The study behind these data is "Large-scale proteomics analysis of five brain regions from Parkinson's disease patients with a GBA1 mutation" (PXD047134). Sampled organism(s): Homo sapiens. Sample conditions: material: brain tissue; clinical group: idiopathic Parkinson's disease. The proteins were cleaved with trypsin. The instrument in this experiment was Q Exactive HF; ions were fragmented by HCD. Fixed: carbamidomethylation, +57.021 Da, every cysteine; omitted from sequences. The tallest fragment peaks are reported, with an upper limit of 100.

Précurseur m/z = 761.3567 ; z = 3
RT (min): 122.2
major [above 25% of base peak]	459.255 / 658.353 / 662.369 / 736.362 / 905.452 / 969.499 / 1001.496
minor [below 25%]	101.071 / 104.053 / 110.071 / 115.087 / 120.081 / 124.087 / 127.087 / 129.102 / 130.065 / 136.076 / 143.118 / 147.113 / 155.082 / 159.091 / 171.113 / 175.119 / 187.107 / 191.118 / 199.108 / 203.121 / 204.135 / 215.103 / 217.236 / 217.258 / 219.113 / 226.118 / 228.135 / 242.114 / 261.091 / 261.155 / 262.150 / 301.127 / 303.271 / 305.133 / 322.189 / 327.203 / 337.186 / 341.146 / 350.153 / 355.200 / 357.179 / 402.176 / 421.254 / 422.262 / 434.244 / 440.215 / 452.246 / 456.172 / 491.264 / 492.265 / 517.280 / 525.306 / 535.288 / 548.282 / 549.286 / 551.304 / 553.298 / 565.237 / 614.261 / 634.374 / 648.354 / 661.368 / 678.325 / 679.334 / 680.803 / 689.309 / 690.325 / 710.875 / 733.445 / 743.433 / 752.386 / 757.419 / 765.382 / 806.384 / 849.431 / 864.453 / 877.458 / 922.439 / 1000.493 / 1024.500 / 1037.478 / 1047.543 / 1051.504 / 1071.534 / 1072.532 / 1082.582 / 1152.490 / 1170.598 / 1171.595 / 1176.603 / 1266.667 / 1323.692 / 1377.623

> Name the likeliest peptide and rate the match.
- TYHYLQVPQDDWGGYPTGGK 99%

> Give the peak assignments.
y5 (459.255), y8 (736.362), b7 (905.452), b6 (806.384), imm(W) (159.091), imm(Y) (136.076), y13^2+ (689.309), internal PQDD (456.172), b3 (402.176), y1-H2O (129.102), imm(H) (110.071), y7 (679.334), y11 (1152.490), y9 (922.439), internal PQD (341.146), y2-NH3 (187.107), y1 (147.113), b4 (565.237), b5 (678.325), y3 (261.155), internal WGG (301.127), y10 (1037.478), imm(Q) (101.071), y13 (1377.623), internal VPQD (440.215), a7 (877.458), b11^2+ (680.803), y2 (204.135)
Apparently also in the isolation window: FAMVAPDVQIEDGK/2 at m/z 760.38, with b2 (219.113), b3 (350.153), y9 (1000.493), y10 (1071.534), y11 (1170.598)